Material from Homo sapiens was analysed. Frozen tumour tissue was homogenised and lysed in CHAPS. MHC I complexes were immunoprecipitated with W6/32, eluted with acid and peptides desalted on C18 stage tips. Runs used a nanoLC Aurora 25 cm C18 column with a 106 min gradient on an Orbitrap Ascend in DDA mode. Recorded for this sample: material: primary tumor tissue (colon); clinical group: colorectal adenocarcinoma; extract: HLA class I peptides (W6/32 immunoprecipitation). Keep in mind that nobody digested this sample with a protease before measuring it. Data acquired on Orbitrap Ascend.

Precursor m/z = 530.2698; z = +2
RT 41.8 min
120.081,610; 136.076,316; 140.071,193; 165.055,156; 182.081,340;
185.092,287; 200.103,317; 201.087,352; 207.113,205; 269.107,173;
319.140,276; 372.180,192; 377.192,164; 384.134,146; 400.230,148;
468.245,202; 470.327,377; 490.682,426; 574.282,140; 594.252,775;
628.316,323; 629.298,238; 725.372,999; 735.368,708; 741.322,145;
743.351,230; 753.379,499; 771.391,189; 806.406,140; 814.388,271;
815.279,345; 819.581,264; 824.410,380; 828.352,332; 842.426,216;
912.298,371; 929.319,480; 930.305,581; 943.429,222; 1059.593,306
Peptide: SPLSTPTSAQA
Probability correct: 0.90
Chemical formula: C44H74N12O18 | Theoretical neutral mass: 1058.5244 Da | Precursor mass error: +0.6 ppm | Bond coverage: 4 of 10 | Protein: CD320 antigen (CD320, Q9NPF0) | Precursor neutral mass: 1058.525 Da | Stretches of unproven order: S1-P2, L3-T5, P6-S8, Q10-A11
Fragment assignments: 185.092 b2 | 200.103 y2-H2O | 201.087 y2-NH3 | 468.245 b5-H2O | 574.282 y6 | 753.379 b8-H2O | 771.391 b8 | 824.410 b9-H2O | 842.426 b9